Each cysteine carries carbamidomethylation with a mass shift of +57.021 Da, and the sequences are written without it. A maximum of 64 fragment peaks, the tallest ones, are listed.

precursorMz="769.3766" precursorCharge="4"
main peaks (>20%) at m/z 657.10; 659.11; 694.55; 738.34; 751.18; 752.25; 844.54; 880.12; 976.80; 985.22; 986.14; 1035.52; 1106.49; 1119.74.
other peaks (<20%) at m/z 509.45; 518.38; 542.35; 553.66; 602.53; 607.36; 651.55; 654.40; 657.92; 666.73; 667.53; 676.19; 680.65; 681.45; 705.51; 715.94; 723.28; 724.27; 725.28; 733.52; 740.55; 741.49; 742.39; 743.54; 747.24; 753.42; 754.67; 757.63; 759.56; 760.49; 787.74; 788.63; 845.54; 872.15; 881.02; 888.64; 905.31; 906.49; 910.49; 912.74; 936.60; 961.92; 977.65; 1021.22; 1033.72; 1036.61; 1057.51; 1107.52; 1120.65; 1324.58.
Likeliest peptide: FPAIIYGGSEAPIAIELDHDQVMNM[+15.9949]QAK (prob. 80%) / FPAIIYGGSEAPIAIELDHDQVM[+15.9949]NMQAK (prob. 20%)
The peaks do not settle the modification site.
Peaks accounted for under the best match: y5 = 607.36; y6 = 738.34; y14++ = 844.54; y15++ = 880.12; y16++ = 936.60; y17++ = 985.22; y17+++ = 657.10; b5 = 542.35; b6 = 705.51; b10 = 1035.52; b11 = 1106.49; b14++ = 694.55; b15++ = 751.18; b17++ = 872.15; b21++ or y20-H2O++ = 1119.74; b10 M+1 = 1036.61; b11 M+1 = 1107.52

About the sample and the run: The enzyme used for digestion was trypsin. Analysis was carried out on LTQ Orbitrap Velos. Fragment masses are of low resolution, good to about 0.5 m/z.